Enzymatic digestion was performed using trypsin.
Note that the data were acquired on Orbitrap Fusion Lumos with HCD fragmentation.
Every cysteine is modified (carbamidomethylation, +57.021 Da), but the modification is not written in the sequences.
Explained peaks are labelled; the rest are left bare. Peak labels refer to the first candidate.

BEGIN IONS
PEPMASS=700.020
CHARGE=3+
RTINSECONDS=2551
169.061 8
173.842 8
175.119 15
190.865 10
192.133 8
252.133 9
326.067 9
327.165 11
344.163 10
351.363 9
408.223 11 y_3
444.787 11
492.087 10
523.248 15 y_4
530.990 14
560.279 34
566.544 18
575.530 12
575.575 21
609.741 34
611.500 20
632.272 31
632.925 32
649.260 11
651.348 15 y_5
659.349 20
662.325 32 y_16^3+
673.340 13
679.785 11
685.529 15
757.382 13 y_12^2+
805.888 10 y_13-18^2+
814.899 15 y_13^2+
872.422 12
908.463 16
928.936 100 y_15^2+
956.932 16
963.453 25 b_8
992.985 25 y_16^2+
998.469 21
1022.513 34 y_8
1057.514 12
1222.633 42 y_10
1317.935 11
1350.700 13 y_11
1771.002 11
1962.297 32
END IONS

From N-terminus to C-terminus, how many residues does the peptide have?
Residue count: 17.

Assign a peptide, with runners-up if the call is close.
IKNNDYQSIEELKDNFK, almost certain, 99%